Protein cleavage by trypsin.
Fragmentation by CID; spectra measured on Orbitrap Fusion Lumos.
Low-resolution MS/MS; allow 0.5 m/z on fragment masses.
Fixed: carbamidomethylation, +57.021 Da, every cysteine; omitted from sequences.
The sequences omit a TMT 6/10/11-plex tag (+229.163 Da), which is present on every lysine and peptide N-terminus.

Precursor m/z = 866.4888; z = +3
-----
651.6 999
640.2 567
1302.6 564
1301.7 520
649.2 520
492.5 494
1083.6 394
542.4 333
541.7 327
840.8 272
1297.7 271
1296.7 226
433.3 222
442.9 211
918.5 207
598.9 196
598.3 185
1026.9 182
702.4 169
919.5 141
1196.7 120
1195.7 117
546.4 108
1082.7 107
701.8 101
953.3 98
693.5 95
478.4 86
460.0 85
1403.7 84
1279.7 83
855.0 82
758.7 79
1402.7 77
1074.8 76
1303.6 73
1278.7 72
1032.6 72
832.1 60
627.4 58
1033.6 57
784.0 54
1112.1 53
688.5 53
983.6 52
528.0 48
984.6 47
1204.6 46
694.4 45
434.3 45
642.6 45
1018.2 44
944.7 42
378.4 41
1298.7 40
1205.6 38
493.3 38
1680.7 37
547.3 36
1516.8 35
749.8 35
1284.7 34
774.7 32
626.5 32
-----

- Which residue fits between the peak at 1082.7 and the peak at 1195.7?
  Difference 113.0, in line with leucine or isoleucine (L/I) (residue mass 113.1).

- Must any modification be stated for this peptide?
  Nope.

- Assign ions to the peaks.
    378.4 b4++
  433.3 y2
  434.3 y2 isotope
  442.9 b5++
  460.0 y6++
  492.5 b6++
  541.7 b7++
  546.4 y3
  547.3 y3 isotope
  598.3 b8++
  627.4 b3
  649.2 b9++
  651.6 y10++
  688.5 b10-H2O++
  693.5 y4
  694.4 y4 isotope
  701.8 y11++
  758.7 y12++
  840.8 b13++
  918.5 y6
  919.5 y6 isotope
  953.3 b15++
  983.6 b6
  1026.9 b16++
  1032.6 y7
  1033.6 y7 isotope
  1082.7 b7
  1083.6 b17++
  1112.1 b18++
  1195.7 b8
  1204.6 y9
  1205.6 y9 isotope
  1278.7 b9-H2O
  1279.7 b9-NH3
  1284.7 y10-NH3
  1296.7 b9
  1301.7 y10
  1402.7 y11
  1403.7 y11 isotope

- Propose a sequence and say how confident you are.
  LHFQEVVLTPGDNPQFLGK
Confidence in the match: high

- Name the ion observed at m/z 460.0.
  m/z 460.0 is assigned as y6++, that is, the last 6 residues (PQFLGK), charge 2+.

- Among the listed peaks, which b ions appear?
  b3, b4, b5, b6, b7, b8, b9, b13, b15, b16, b17 and b18.